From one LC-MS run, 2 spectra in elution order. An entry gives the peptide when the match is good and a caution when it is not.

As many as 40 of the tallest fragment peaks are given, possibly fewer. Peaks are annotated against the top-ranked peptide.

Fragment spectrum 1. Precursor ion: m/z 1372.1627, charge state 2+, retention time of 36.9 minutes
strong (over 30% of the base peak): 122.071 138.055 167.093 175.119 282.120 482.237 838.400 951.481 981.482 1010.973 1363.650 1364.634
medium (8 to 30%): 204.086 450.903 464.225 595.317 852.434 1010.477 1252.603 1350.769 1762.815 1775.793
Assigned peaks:
167.093 → a1
175.119 → y1
282.120 → b2
464.225 → b4-H2O
482.237 → b4
595.317 → b5
838.400 → b7
852.434 → y6
951.481 → b8
981.482 → y7
1010.477 → y16++
1010.973 → y16++ isotope
1252.603 → y9
1363.650 → precursor-NH3++
1762.815 → b15
1775.793 → y14-NH3
Plausible peptides:
* (+57.02)-HSTVLENLPQEADRDEYQLLC(+57.02)R (doubtful, 35%)
* H(+57.02)STVLENLPQEADRDEYQLLC(+57.02)R (doubtful, 5%)
The peaks do not settle the modification site.

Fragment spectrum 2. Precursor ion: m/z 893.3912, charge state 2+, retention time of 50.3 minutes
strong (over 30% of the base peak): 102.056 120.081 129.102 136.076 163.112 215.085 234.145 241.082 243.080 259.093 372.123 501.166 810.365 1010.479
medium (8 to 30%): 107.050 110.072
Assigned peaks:
102.056 → immonium E
120.081 → immonium F
129.102 → y1-H2O
215.085 → a2
234.145 → y2
241.082 → EE-H2O internal
243.080 → b2
259.093 → EE internal
372.123 → b3
501.166 → b4
810.365 → y7
1010.479 → y9
Plausible peptides:
* C(+39.99)VEEFQSLTSC(+57.02)LDSK (tentative, 40%)

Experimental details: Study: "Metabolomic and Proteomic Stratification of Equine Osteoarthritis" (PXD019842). The origin of the sample is Equus caballus. Experimental condition: material: synovial fluid; extract: native (no depletion). Proteins were digested with trypsin. Mass spectrometer used: Q Exactive.